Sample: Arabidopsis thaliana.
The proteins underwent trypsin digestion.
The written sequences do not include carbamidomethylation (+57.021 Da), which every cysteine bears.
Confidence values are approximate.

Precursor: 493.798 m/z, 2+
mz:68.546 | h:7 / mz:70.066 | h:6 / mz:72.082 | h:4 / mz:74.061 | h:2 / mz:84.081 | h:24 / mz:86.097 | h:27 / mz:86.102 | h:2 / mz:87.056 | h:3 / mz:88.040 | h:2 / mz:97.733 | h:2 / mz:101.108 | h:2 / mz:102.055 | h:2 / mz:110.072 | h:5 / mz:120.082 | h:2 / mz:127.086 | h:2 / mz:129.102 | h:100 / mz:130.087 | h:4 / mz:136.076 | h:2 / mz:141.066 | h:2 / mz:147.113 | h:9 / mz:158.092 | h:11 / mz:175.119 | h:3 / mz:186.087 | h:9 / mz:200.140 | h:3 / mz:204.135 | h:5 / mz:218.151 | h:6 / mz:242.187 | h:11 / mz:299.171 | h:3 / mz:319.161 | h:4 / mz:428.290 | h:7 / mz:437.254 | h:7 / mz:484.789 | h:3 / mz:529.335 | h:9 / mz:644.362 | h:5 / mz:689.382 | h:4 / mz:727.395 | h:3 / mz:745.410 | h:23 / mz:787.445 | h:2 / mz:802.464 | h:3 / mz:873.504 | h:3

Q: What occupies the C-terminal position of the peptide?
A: K = lysine.

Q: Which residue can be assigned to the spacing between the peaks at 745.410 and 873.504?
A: gap=128.094; residue=lysine (K); residue mass=128.095

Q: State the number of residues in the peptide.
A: 9 residues long.

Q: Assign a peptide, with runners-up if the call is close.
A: IKTDTPIAK (99%)

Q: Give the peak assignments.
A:
mz,ion
147.113,y1
218.151,y2
428.290,y4
529.335,y5
644.362,y6
745.410,y7
873.504,y8
437.254,y8²⁺
242.187,b2
129.102,y1-H2O
130.087,y1-NH3
200.140,y2-H2O
727.395,y7-H2O
484.789,precursor-H2O²⁺
70.066,Imm-P
74.061,Imm-T
84.081,Imm-K-NH3
86.097,Imm-L/I
88.040,Imm-D
101.108,Imm-K